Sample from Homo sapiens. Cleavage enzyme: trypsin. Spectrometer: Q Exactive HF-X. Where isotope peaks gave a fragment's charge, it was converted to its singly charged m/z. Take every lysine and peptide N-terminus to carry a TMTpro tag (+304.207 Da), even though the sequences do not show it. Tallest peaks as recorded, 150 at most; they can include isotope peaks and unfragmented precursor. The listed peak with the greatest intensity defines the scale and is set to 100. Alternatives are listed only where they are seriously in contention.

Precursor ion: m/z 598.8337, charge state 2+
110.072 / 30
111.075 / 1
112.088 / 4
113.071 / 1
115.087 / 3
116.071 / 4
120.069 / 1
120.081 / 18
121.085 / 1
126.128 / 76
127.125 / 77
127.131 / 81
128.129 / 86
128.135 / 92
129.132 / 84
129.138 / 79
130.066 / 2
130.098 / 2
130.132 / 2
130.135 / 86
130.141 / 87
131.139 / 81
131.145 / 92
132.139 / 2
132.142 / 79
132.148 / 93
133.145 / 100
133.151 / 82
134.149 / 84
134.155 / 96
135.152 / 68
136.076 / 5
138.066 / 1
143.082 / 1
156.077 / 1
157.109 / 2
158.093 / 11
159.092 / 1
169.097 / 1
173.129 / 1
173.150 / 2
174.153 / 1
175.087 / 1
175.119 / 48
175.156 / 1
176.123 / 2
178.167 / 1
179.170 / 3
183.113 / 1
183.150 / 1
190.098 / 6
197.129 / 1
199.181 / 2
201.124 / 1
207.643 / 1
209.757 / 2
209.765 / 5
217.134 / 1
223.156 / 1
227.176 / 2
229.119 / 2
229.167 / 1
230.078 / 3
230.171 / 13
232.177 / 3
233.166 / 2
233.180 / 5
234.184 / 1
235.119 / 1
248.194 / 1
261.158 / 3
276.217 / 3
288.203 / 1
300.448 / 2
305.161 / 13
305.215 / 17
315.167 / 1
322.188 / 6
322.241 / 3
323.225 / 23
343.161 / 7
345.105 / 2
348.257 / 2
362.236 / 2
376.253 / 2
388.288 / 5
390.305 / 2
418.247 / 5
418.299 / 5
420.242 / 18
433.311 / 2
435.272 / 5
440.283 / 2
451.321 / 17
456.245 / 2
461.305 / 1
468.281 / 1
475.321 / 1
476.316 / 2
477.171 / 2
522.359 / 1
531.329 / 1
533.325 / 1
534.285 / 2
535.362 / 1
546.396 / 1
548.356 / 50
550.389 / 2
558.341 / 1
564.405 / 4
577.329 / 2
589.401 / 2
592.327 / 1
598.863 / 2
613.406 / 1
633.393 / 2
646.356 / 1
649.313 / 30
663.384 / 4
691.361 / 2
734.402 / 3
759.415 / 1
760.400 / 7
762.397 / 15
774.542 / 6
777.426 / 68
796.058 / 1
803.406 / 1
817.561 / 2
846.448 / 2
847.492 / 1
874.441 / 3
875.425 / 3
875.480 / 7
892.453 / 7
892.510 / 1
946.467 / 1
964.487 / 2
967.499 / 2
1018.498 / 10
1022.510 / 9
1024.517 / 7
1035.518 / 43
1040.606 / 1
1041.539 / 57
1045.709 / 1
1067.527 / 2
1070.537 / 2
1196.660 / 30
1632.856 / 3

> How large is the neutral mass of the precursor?
1195.653 Da = 2 × (m/z − 1.00728).

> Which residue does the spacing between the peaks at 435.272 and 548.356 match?
The spacing of 113.084 matches leucine or isoleucine (L/I), whose residue mass is 113.084.

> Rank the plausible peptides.
1. N(deam)NDLLFR - almost certain

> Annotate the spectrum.
  133.145 tag reporter
  134.155 tag reporter
  132.148 tag reporter
  131.145 tag reporter
  128.135 tag reporter
  130.141 tag reporter
  130.135 tag reporter
  128.129 tag reporter
  129.132 tag reporter
  134.149 tag reporter
  133.151 tag reporter
  127.131 tag reporter
  131.139 tag reporter
  129.138 tag reporter
  132.142 tag reporter
  127.125 tag reporter
  126.128 tag reporter
  135.152 tag reporter
  777.426 y6+
  548.356 y4+
  175.119 y1+
  1196.660 prec+
  649.313 b3+
  120.081 imm F
  420.242 b1+
  305.215 tag ion
  762.397 b4+
  305.161 y2-NH3+
  158.093 y1-NH3+
  760.400 y6-NH3+
  875.480 b5+
  343.161 int NDL
  322.188 y2+
  435.272 y3+
  418.247 y3-NH3+
  112.088 imm R-NH3
  663.384 y5+
  261.158 int LF
  734.402 a4+
  230.078 int ND
  456.245 int NDLL
  233.166 int LF-CO
  157.109 y1-H2O+
  534.285 b2+
  227.176 int LL
  176.123 y1+ M+1
  199.181 int LL-CO
  130.132 tag reporter
  229.119 int DL
  132.139 tag reporter
  121.085 imm F M+1
  201.124 int DL-CO
  646.356 y5-NH3+
  759.415 y6-H2O+
  531.329 y4-NH3+